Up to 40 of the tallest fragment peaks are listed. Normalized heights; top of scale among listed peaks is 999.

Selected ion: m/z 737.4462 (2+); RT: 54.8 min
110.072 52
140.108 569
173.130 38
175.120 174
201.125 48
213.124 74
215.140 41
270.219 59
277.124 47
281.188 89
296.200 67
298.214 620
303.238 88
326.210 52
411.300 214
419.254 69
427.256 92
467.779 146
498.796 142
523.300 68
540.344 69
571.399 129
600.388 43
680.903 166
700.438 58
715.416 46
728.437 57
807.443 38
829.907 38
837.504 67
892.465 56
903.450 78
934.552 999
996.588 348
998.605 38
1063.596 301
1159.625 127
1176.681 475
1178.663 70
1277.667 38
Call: LK[+56.0262]LEPHEGLLLR
How sure: high
Mods: propionylation on K2
Molecular formula: C68H116N18O18
Calculated monoisotopic mass: 1472.8715 Da
Precursor error: +4.3 ppm
Intensity explained: 65%
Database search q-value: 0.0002
Measured neutral mass: 1472.878 Da
Peaks accounted for:
mz,ion
175.120,y1
571.399,y5
700.438,y6
837.504,y7
419.254,y7^2+
934.552,y8
467.779,y8^2+
1063.596,y9
1176.681,y10
680.903,y11^2+
298.214,b2
411.300,b3
540.344,b4
523.300,y9-18^2+
281.188,b2-17
270.219,a2
728.437,precursor-18^2+
427.256,int(K[+56.0262]LE)
110.072,imm. H

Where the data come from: The sample was sourced from Homo sapiens. Sample details: strain: U2OS; material: cells (histone gel bands from total extract). The peptides result from digestion with trypsin. The fragmentation method was HCD, and the measurements were made on Q Exactive HF.